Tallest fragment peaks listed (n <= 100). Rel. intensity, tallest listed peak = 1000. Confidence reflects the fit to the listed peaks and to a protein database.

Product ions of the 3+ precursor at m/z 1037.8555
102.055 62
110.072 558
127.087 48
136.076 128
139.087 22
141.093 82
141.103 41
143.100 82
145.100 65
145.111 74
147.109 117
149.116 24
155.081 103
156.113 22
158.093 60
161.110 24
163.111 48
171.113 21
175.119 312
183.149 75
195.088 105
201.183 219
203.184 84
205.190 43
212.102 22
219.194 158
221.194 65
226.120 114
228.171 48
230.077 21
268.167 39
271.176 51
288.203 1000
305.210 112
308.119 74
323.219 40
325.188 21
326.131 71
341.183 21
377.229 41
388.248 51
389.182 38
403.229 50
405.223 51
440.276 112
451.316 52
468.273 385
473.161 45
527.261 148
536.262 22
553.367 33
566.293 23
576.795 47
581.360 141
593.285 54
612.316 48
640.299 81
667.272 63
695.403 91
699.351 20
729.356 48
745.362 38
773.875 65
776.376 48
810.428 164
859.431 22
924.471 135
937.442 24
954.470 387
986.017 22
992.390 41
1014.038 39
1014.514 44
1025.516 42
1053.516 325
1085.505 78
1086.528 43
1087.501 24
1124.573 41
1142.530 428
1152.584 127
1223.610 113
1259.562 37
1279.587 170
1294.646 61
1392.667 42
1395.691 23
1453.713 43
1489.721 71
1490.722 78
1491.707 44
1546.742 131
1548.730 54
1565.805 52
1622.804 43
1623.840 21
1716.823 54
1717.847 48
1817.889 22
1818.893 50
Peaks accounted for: 175.119 y(1) +R | 288.203 y(2) +L | 403.229 y(3) +D | 566.293 y(4) +Y | 729.356 y(5) +Y | 954.470 y(7) +PQ | 1085.505 y(8) +M | 1142.530 y(9) +G | 1279.587 y(10) +H | 640.299 y(10)++ | 1392.667 y(11) +L | 1489.721 y(12) +P | 745.362 y(12)++ | 1546.742 y(13) +G | 773.875 y(13)++ | 1817.889 y(16) +TGL | 468.273 b(1) +(itraq8)-Y | 581.360 b(2) +L | 695.403 b(3) +N | 810.428 b(4) +D | 924.471 b(5) +N | 1053.516 b(6) +E | 1152.584 b(7) +V | 1223.610 b(8) +A | 1294.646 b(9) +A | 1395.691 b(10) +T | 1565.805 b(12) +GL | 1014.038 b(17)++ | 158.093 y(1)-NH3 | 271.176 y(2)-NH3 | 937.442 y(7)-NH3 | 440.276 a(1) | 553.367 a(2) | 1025.516 a(6) | 127.087 internal GP-CO | 155.081 internal GP | 171.113 internal VA | 195.088 internal HG | 226.120 internal PQ | 230.077 internal ND | 268.167 internal LGP | 325.188 internal GLGP | 389.182 internal PQY | 405.223 internal GPLH | 473.161 internal NDNE | 536.262 internal PLHGM | 667.272 internal PQYYD | 102.055 E immonium | 110.072 H immonium | 136.076 Y immonium | 305.210 intact tag | 1490.722 y(12) M+1
Candidate peptides: {"(itraq8)-YLNDNEVAATGLGPLHGMPQYYDLR": "high, 99%"}
Formula: C132[13C]7H211N36[15N]O42S
Error: +0.3 ppm
Intensity explained: 71%
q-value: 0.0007
Observed mass: 3110.545 Da

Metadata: The sample derives from Prorocentrum donghaiense. Sample conditions: material: cells; medium: K medium in filtered seawater (30 psu); itraq mix: 19, 22, 25 and 28 °C, two biological replicates each. enzyme=trypsin. The spectra come from Q Exactive, and fragmentation was by HCD.